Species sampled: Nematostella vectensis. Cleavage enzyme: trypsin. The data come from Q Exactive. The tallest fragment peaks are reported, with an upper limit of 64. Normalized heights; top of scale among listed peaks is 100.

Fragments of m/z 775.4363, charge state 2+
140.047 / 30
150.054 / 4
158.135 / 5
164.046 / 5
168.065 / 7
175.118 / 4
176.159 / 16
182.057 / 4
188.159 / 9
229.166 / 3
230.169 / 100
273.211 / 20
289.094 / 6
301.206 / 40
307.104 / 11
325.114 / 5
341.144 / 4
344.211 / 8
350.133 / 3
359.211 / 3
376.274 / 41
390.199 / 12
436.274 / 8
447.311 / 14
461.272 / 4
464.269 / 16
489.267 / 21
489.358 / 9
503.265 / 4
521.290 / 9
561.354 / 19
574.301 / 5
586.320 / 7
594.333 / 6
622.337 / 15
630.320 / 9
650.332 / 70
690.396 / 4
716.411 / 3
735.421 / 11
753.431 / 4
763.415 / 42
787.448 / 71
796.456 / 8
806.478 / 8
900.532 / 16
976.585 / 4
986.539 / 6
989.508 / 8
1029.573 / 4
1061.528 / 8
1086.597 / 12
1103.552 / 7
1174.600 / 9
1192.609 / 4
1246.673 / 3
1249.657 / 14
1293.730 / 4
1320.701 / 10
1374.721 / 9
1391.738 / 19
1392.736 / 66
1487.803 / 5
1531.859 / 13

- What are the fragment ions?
  230.169 cleaved tag | 273.211 a1 | 301.206 b1 | 341.144 int PEN | 350.133 int YGE | 376.274 y1 | 436.274 a2 | 447.311 y2 | 464.269 b2 | 521.290 b3 | 561.354 y3 | 622.337 a4 | 650.332 b4 | 690.396 y4 | 735.421 a5 | 763.415 b5 | 787.448 y5 | 900.532 y6 | 989.508 b7 | 1029.573 y7 | 1086.597 y8 | 1103.552 b8 | 1174.600 b9 | 1249.657 y9

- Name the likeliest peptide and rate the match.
  (tmt)-AYGELPENAK(tmt)
Match probability: 0.99